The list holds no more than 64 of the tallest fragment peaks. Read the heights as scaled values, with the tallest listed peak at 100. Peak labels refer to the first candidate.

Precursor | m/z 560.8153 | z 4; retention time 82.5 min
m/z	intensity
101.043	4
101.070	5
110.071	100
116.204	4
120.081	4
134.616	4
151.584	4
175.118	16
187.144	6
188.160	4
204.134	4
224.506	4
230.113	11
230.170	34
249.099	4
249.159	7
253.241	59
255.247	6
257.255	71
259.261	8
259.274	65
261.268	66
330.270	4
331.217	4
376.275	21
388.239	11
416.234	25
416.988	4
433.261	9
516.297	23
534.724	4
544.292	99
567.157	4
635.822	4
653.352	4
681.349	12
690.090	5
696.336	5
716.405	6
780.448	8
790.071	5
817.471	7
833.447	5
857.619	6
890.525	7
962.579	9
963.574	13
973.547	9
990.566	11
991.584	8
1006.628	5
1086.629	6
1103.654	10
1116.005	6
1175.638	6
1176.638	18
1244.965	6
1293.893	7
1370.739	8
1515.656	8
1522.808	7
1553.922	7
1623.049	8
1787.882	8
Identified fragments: imm(Q) 101.070, imm(H) 110.071, y1 175.118, intact tag 230.170, y3++ 331.217, a2 388.239, b2 416.234, a3 516.297, b3 544.292, a4 653.352, b4 681.349, y11++ 780.448, y6-NH3 973.547, y6 990.566, y7-NH3 1086.629, y7 1103.654
Top hit: [+229.1629]-GEQHNLTQITLDEK[+229.1629]R
Conf.: 99%
Mods: a TMT 6/10/11-plex tag on the N-terminus and a TMT 6/10/11-plex tag on K14
Chemical formula: C90[13C]8H164N26[15N]2O31
Monoisotopic mass: 2239.2326 Da
Backbone bonds with an ion: 7 of 14
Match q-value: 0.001
Organism: Mytilus galloprovincialis
Neutral mass: 2239.232 Da
Order not fixed by the main ion series: G1-E2, N5-Q8, T10-D12, E13-K14

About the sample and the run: Organism: Mytilus galloprovincialis. Conditions of this sample: run type: fraction series; material: gills; mixed conditions: control, solvent control (acetone) and TDCPP 10 µg/L at 7 and 28 days; extract: high pH reversed-phase peptide fraction; fraction: fraction 4. The proteins were cleaved with trypsin. Mass spectrometer: LTQ Orbitrap Elite.